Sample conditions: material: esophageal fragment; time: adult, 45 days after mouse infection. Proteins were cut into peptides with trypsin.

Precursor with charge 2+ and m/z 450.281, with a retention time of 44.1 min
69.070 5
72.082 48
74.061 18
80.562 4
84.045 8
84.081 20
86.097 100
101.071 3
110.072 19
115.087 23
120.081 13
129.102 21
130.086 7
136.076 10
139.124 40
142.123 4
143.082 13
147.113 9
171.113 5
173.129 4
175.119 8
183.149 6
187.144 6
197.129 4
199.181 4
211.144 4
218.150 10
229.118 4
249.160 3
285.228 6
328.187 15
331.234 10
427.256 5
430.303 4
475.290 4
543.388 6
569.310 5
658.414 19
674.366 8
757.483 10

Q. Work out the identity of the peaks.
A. y1 +K at 147.113; y2 +A at 218.150; y3 +L at 331.234; y4 +V at 430.303; y5 +L at 543.388; y6 +D at 658.414; y7 +V at 757.483; b2 +AA at 143.082; y1-H2O at 129.102; y1-NH3 at 130.086; a2 at 115.087; internal-AV at 171.113; internal-DL at 229.118; internal-VDL at 328.187; internal-VDLV at 427.256; immonium V at 72.082; immonium K-NH3 at 84.081; immonium L/I at 86.097

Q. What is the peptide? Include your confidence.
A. AAVDLVLAK
Conf.: 0.99

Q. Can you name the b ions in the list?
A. b2.

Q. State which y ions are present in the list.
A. y1, y2, y3, y4, y5, y6 and y7.